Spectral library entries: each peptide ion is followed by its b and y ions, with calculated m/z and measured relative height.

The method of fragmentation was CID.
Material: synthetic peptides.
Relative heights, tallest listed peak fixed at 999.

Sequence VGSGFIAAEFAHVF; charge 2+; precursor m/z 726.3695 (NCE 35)
265.15	30	y2
301.15	10	b4
402.21	180	y3
448.22	100	b5
473.25	90	y4
502.76	20	y9++
561.30	240	b6
576.30	40	y10++
594.30	330	b12++
604.81	60	y11++
620.32	390	y5
632.34	160	b7
643.83	529	b13++
648.32	70	y12++
676.84	130	y13++
703.38	310	b8
749.36	220	y6
820.40	549	y7
832.42	160	b9
891.44	999	y8
979.49	80	b10
1004.52	490	y9
1050.53	120	b11
1151.59	70	y10
1187.58	130	b12
1208.61	50	y11
1286.65	30	b13
1295.64	20	y12

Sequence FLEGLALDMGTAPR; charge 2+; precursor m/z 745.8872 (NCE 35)
261.16	70	b2
272.17	220	y2
343.21	210	y3
374.18	20	y7++
390.20	50	b3
444.26	130	y4
447.22	50	b4
466.24	30	y9++
501.28	350	y5
560.31	210	b5
615.81	200	y12++
631.34	320	b6
632.32	999	y6
672.35	20	y13++
859.46	180	b8
860.43	659	y8
931.47	829	y9
990.50	210	b9
1044.55	80	y10
1047.52	120	b10
1101.57	230	y11
1148.57	230	b11
1219.60	240	b12
1230.61	90	y12
1316.66	20	b13
1343.70	10	y13

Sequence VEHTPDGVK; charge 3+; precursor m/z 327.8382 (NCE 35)
147.11	83	y1
229.12	42	b2
234.12	957	b4++
246.18	42	y2
258.14	333	y5++
282.64	83	b5++
303.20	166	y3
308.67	125	y6++
340.16	208	b6++
366.18	166	b3
368.67	125	b7++
377.20	208	y7++
418.23	125	y4
441.72	999	y8++
467.22	125	b4
515.28	166	y5

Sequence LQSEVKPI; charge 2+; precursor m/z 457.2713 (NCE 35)
132.10	20	y1
229.15	250	y2
242.15	480	b2
329.18	60	b3
336.70	20	y6++
343.20	100	b6++
357.25	130	y3
391.72	290	b7++
400.73	529	y7++
557.29	80	b5
585.36	70	y5
672.39	999	y6
685.39	80	b6
782.44	130	b7
800.45	20	y7

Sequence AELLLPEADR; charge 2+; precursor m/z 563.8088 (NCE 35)
201.09	50	b2
314.17	130	b3
361.18	10	y3
427.26	190	b4
463.77	130	y8++
490.23	10	y4
528.29	20	y9++
540.34	639	b5
587.28	999	y5
700.36	370	y6
813.45	160	y7
926.53	80	y8

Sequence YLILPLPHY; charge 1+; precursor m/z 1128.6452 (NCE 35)
319.14	30	y2
390.24	60	b3
416.19	789	y3
503.32	40	b4
529.28	20	y4
600.38	190	b5
626.33	999	y5
713.46	160	b6
739.41	270	y6
810.51	20	b7
852.50	110	y7
947.57	480	b8
965.58	90	y8

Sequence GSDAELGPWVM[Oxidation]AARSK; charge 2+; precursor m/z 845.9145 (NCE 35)
260.09	10	b3
331.12	30	b4
390.25	70	y3
460.17	80	b5
461.28	60	y4
482.76	20	y8++
531.28	50	y9++
532.32	150	y5
559.79	120	y10++
573.25	90	b6
616.33	290	y11++
630.27	100	b7
679.36	290	y6
680.86	110	y12++
716.37	699	y13++
727.33	40	b8
729.35	20	b14++
772.86	40	b15++
773.89	80	y14++
778.42	170	y7
817.40	150	y15++
913.41	30	b9
964.50	50	y8
1012.47	100	b10
1061.56	639	y9
1118.58	999	y10
1159.51	30	b11
1230.55	10	b12
1231.66	260	y11
1301.58	40	b13
1360.70	40	y12
1457.68	50	b14
1544.72	30	b15

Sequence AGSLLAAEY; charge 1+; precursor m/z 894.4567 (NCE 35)
311.12	10	y2
329.18	20	b4
382.16	40	y3
442.27	120	b5
453.20	60	y4
513.30	200	b6
566.28	420	y5
584.34	370	b7
679.37	30	y6
713.38	999	b8
766.40	30	y7

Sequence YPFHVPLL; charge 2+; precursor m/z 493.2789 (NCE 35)
245.19	60	y2
261.12	40	b2
342.24	500	y3
371.19	170	b6++
408.19	20	b3
411.75	180	y7++
427.73	999	b7++
441.31	50	y4
545.25	40	b4
578.37	20	y5
644.32	669	b5
725.43	80	y6
741.37	80	b6
822.49	50	y7
854.46	410	b7

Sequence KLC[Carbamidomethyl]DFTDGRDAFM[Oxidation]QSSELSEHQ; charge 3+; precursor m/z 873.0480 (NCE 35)
284.14	154	y2
371.67	51	y6++
402.22	51	b3
413.18	51	y3
440.70	26	b7++
458.70	102	y8++
469.21	51	b8++
500.21	205	y4
517.24	282	b4
522.73	51	y9++
547.26	51	b9++
596.25	154	y10++
604.77	307	b10++
613.29	230	y5
640.29	77	b11++
664.31	77	b5
669.79	77	y11++
705.30	77	y12++
713.82	102	b12++
742.34	102	y6
762.82	102	y13++
765.36	179	b6
787.34	154	b13++
829.37	384	y7
840.87	256	y14++
851.37	102	b14++
880.39	410	b7
894.89	77	b15++
916.40	230	y8
926.89	230	y16++
937.41	51	b8
938.40	128	b16++
977.42	256	y17++
1002.92	154	b17++
1044.46	128	y9
1050.95	973	y18++
1059.47	384	b18++
1093.51	77	b9
1102.98	205	b19++
1108.46	333	y19++
1167.50	999	b20++
1188.48	743	y20++
1191.49	154	y10
1208.54	77	b10
1236.03	640	b21++
1245.02	691	y21++
1409.60	128	y12

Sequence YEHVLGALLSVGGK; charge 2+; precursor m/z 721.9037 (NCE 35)
261.16	40	y3
360.22	40	y4
430.17	280	b3
447.26	150	y5
507.32	20	y11++
529.24	330	b4
560.34	110	y6
575.85	949	y12++
640.37	30	y13++
642.32	460	b5
673.42	130	y7
699.35	110	b6
744.46	120	y8
770.38	110	b7
801.48	839	y9
883.47	110	b8
914.57	999	y10
996.55	150	b9
1013.64	310	y11
1083.58	40	b10
1150.69	50	y12
1182.65	30	b11
1239.67	30	b12
1296.69	20	b13